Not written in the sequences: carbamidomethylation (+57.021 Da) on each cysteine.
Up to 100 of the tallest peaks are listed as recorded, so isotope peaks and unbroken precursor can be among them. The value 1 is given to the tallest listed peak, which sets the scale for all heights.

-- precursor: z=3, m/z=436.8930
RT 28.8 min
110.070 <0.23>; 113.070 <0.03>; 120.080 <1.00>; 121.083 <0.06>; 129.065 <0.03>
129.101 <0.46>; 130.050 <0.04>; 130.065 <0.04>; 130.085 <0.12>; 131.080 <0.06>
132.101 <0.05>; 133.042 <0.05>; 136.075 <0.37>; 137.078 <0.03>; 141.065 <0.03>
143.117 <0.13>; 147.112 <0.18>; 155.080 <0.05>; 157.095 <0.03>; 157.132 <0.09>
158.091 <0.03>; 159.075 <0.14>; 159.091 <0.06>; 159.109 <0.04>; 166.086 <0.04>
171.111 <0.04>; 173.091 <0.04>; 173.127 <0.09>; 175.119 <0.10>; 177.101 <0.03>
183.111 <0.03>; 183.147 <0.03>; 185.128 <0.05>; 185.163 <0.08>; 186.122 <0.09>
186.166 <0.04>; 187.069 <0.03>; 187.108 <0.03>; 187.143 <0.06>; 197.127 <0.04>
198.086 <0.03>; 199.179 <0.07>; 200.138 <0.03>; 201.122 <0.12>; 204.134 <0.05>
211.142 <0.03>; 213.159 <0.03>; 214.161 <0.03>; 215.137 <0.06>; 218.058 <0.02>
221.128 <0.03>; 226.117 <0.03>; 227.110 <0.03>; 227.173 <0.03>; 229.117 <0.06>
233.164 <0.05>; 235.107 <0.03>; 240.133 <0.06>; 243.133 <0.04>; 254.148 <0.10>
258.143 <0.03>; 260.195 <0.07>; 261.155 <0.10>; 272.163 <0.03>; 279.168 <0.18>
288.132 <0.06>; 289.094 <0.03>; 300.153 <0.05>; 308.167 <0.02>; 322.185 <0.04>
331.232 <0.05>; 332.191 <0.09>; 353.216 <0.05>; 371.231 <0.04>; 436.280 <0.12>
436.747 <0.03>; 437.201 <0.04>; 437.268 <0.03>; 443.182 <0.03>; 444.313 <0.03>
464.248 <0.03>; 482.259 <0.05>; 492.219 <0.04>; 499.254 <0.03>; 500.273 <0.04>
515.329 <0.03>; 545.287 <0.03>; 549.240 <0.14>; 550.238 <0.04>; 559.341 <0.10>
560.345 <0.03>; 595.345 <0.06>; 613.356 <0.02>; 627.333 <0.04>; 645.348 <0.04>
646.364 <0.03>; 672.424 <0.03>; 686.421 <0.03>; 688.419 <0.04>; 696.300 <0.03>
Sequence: EKIELFGCAGKG
Posterior probability: 0.99
Could also be: none in contention
PTMs: only the fixed ones; Formula: C57H93N15O18S; Calculated mass: 1307.6544 Da; Explained intensity: 31%; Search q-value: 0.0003; Stretches of unproven order: E1-K2, K11-G12
Fragment matches:
120.080 imm. F
121.083 imm. F isotope
131.080 y3++
133.042 imm. C(cam)
186.122 y2-H2O
187.108 y2-NH3
204.134 y2
240.133 b2-H2O
258.143 b2
261.155 y3
289.094 internal-GCA
332.191 y4
353.216 b3-H2O
371.231 b3
482.259 b4-H2O
492.219 y5
500.273 b4
549.240 y6
550.238 y6 isotope
595.345 b5-H2O
613.356 b5
696.300 y7

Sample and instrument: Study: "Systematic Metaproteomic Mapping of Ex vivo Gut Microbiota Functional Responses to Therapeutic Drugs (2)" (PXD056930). Sample conditions: organism: human gut metagenome; material: feces (ex vivo cultured gut microbiota). Digest: trypsin. The peptide ions were fragmented by HCD; the mass spectrometer was Orbitrap Exploris 480.